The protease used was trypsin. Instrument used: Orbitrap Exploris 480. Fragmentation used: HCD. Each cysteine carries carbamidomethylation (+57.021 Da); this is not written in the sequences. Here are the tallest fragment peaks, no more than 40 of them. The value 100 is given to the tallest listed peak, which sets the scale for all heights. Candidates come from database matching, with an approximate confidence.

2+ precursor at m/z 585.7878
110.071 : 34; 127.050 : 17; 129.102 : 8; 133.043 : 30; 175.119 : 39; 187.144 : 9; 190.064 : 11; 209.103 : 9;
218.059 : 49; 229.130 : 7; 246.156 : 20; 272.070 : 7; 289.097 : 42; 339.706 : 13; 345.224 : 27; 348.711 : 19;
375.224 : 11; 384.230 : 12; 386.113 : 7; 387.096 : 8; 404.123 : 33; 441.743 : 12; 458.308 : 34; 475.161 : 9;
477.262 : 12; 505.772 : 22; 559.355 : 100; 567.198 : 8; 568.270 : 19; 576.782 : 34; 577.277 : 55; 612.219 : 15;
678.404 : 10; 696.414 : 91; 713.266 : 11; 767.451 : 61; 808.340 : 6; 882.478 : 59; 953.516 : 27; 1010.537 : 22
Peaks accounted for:
| m/z | ion |
|---|---|
| 175.119 | y1 |
| 246.156 | y2 |
| 345.224 | y3 |
| 458.308 | y4 |
| 559.355 | y5 |
| 696.414 | y6 |
| 348.711 | y6^2 |
| 767.451 | y7 |
| 384.230 | y7^2 |
| 882.478 | y8 |
| 441.743 | y8^2 |
| 953.516 | y9 |
| 477.262 | y9^2 |
| 1010.537 | y10 |
| 505.772 | y10^2 |
| 218.059 | b2 |
| 289.097 | b3 |
| 404.123 | b4 |
| 475.161 | b5 |
| 612.219 | b6 |
| 713.266 | b7 |
| 229.130 | y2-17 |
| 678.404 | y6-18 |
| 339.706 | y6-18^2 |
| 375.224 | y7-18^2 |
| 386.113 | b4-18 |
| 808.340 | b8-18 |
| 133.043 | a1 |
| 190.064 | a2 |
| 576.782 | precursor-18^2 |
| 577.277 | precursor-17^2 |
| 209.103 | internal AH |
| 110.071 | imm(H) |
What it could be:
1. CGADAHTIVAR: high
Modified residues: only the fixed ones
Monoisotopic mass: 1169.5611 Da
Bond coverage: 10 of 10
Specificity: one end was not made by the enzyme